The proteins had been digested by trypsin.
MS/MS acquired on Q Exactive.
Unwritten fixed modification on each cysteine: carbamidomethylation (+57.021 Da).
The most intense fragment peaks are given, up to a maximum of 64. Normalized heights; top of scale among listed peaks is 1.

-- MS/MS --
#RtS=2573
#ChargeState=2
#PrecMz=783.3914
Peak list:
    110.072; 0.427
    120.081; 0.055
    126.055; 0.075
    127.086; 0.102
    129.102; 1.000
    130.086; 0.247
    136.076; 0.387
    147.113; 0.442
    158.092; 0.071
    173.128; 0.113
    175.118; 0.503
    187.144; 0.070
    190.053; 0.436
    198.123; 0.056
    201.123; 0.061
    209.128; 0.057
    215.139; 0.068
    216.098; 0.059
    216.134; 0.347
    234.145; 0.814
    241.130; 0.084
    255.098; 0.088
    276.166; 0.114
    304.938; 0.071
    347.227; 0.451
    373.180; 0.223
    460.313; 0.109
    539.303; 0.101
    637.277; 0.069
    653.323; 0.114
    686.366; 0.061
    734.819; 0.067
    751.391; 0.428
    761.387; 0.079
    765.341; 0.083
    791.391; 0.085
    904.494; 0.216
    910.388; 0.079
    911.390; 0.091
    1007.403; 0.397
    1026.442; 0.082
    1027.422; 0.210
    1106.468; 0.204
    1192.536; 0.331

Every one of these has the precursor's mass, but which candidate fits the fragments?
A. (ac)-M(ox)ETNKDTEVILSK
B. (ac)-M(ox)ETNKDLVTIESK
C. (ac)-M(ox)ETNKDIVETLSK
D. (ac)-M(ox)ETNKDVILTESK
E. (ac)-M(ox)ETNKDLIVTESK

Answer: A
Matches among the b and y ions: 8 for A, 4 for B, 5 for C, 4 for D and 4 for E.

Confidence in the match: 0.99
Explained peaks: 147.113 -> y1, 234.145 -> y2, 347.227 -> y3, 460.313 -> y4, 904.494 -> y8, 190.053 -> b1, 1007.403 -> b8, 1106.468 -> b9, 129.102 -> y1-18, 130.086 -> y1-17, 216.134 -> y2-18, 255.098 -> b2-64, 751.391 -> prec-64^2